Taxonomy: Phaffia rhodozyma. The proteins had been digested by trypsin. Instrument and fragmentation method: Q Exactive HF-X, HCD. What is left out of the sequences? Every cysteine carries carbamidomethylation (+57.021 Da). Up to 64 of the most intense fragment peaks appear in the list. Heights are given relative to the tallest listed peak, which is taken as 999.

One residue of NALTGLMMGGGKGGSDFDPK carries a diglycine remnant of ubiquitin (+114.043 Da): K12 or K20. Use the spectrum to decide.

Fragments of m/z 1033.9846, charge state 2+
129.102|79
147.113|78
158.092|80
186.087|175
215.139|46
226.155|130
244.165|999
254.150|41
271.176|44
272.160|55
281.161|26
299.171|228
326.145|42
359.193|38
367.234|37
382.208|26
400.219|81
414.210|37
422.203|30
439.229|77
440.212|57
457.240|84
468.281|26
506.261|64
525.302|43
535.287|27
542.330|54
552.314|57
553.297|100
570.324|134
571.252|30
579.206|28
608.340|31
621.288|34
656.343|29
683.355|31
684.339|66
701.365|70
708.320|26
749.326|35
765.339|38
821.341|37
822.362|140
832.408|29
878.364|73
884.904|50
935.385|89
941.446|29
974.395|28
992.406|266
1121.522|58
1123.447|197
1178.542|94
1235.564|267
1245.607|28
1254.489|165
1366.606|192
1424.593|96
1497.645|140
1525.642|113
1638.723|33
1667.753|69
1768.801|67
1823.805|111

Agreement with y1 at 147.113, y2 at 244.165 and b18 at 1823.805 is found for K12 but not for K20. K12 is the site: NALTGLMMGGGK[+114.0429]GGSDFDPK.

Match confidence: almost certain, 99%
Assigned peaks: 244.165 (y2) | 1235.564 (y12) | 299.171 (b3) | 1366.606 (y13) | 186.087 (b2) | 1497.645 (y14) | 822.362 (y8) | 570.324 (b6) | 226.155 (y2-H2O) | 1823.805 (b18) | 553.297 (b6-NH3) | 1178.542 (y11) | 457.240 (b5) | 400.219 (b4) | 158.092 (a2) | 129.102 (y1-H2O) | 147.113 (y1) | 439.229 (b5-H2O) | 701.365 (b7) | 1667.753 (y16) | 1768.801 (y17) | 684.339 (b7-NH3) | 506.261 (y4) | 1121.522 (y10) | 440.212 (b5-NH3) | 552.314 (b6-H2O) | 272.160 (LTG internal) | 542.330 (a6) | 884.904 (y17²⁺) | 215.139 (LT internal) | 271.176 (a3) | 254.150 (LTG-H2O internal) | 765.339 (y7) | 359.193 (y3) | 414.210 (GGGK[+114.0429] internal) | 749.326 (y14²⁺) | 621.288 (y5) | 683.355 (b7-H2O) | 832.408 (b8) | 941.446 (y18²⁺) | 1245.607 (b12) | 281.161 (b3-H2O) | 708.320 (y6) | 382.208 (b4-H2O)